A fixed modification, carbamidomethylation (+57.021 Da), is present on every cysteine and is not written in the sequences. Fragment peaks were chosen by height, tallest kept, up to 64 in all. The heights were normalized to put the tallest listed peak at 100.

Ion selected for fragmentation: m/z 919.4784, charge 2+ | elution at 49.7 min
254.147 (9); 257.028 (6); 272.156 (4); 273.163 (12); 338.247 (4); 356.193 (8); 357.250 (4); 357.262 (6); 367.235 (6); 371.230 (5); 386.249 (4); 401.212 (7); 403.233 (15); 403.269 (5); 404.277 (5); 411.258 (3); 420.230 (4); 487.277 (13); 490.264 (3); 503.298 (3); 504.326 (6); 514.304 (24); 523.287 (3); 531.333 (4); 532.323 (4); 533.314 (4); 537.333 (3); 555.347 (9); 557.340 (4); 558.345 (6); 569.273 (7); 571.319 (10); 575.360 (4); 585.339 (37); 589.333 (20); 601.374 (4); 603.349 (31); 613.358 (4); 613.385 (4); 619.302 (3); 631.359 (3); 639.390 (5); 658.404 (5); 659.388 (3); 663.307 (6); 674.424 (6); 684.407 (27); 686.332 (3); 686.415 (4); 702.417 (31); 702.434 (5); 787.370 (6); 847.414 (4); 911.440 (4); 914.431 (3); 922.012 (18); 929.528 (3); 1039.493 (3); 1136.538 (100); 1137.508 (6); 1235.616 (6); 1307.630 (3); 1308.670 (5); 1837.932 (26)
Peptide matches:
1. TVALFAVPGAFTPTCSAK (90%)
Formula: C84H132N20O24S; Calculated mass: 1836.9444 Da; Share of listed intensity explained: 52%; Bond coverage: 7 of 17; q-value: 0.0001; Source protein: Glutathione-dependent peroxiredoxin (CCNA_03505, A0A0H3CD91); Location: 35-52; Organism: Caulobacter vibrioides; Observed mass: 1836.942 Da; Residues the ladder does not order: T1-A3, L4-F5, G9-A10, F11-T12, P13-K18
Assignments:
* 254.147 = b3-H2O
* 272.156 = b3
* 367.235 = b4-H2O
* 403.233 = int ALFA
* 514.304 = b5-H2O
* 532.323 = b5
* 585.339 = b6-H2O
* 603.349 = b6
* 663.307 = y6
* 674.424 = a7
* 684.407 = b7-H2O
* 702.417 = b7
* 911.440 = y8
* 1039.493 = y10
* 1136.538 = y11
* 1235.616 = y12

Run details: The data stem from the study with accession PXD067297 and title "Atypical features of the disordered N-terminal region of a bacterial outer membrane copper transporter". Species sampled: Caulobacter vibrioides NA1000. Proteolytic enzyme: trypsin. Analysis was carried out on timsTOF Pro.